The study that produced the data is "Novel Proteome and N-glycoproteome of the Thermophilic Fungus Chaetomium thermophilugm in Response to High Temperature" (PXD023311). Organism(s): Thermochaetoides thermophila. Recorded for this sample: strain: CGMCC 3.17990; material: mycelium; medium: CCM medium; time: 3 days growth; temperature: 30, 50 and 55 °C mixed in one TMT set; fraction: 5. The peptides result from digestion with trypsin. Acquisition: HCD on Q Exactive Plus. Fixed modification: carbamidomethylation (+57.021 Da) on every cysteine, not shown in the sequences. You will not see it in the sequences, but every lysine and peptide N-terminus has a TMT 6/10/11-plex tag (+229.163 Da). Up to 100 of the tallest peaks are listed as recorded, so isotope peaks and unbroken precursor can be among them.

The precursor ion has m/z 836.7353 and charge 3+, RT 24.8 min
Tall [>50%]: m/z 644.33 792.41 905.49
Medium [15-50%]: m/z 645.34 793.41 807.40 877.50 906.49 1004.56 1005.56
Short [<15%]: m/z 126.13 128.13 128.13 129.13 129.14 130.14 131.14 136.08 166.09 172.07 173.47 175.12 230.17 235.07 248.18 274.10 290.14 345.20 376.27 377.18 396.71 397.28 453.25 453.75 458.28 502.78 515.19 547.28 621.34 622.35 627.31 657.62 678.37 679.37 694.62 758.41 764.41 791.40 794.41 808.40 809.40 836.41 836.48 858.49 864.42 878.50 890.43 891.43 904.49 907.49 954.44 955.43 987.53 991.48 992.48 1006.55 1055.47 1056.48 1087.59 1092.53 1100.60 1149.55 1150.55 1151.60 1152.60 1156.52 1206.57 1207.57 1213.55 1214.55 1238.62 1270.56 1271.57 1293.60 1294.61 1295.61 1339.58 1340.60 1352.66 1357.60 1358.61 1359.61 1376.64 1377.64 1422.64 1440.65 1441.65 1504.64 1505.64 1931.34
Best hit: DLYGNIVM(ox)SGGTTM(ox)YPGLSDR
Confidence in the match: 99%
Mods: oxidation on M8 and oxidation on M14 | Precursor error: -1.4 ppm | Share of listed intensity explained: 86% | Bonds covered: 19 of 20 | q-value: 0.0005 | Protein match: Actin (CTHT_0062070, G0SE15) | Taxon: Chaetomium thermophilum | Residues the ladder does not order: G17-L18
Ions assigned:
  175.12 y1
  290.14 y2
  377.18 y3
  547.28 y5
  644.33 y6
  807.40 y7
  954.44 y8
  1055.47 y9
  1156.52 y10
  1213.55 y11
  1270.56 y12
  1357.60 y13
  1504.64 y14
  345.20 b1
  458.28 b2
  621.34 b3
  678.37 b4
  792.41 b5
  905.49 b6
  1004.56 b7
  1151.60 b8
  1238.62 b9
  1352.66 b11
  627.31 y6-NH3
  890.43 y8-CH4SO
  991.48 y9-CH4SO
  1092.53 y10-CH4SO
  1149.55 y11-CH4SO
  1206.57 y12-CH4SO
  1293.60 y13-CH4SO
  1339.58 y13-H2O
  987.53 b7-NH3
  1087.59 b8-CH4SO
  764.41 a5
  877.50 a6
  172.07 int GN
  235.07 int M(ox)S
  136.08 Imm-Y
  230.17 intact tag
  126.13 tag reporter
  128.13 tag reporter
  128.13 tag reporter
  129.13 tag reporter
  129.14 tag reporter
  130.14 tag reporter
  131.14 tag reporter
  622.35 b3 isotope
  645.34 y6 isotope
  679.37 b4 isotope
  793.41 b5 isotope
  794.41 b5 2nd isotope
  808.40 y7 isotope
  809.40 y7 2nd isotope
  878.50 a6 isotope
  891.43 y8-CH4SO isotope
  906.49 b6 isotope
  907.49 b6 2nd isotope
  955.43 y8 isotope
  992.48 y9-CH4SO isotope
  1005.56 b7 isotope
  1056.48 y9 isotope
  1150.55 y11-CH4SO isotope
  1152.60 b8 isotope
  1207.57 y12-CH4SO isotope
  1214.55 y11 isotope
  1271.57 y12 isotope
  1294.61 y13-CH4SO isotope
  1295.61 y13-CH4SO 2nd isotope
  1358.61 y13 isotope
  1359.61 y13 2nd isotope
  1505.64 y14 isotope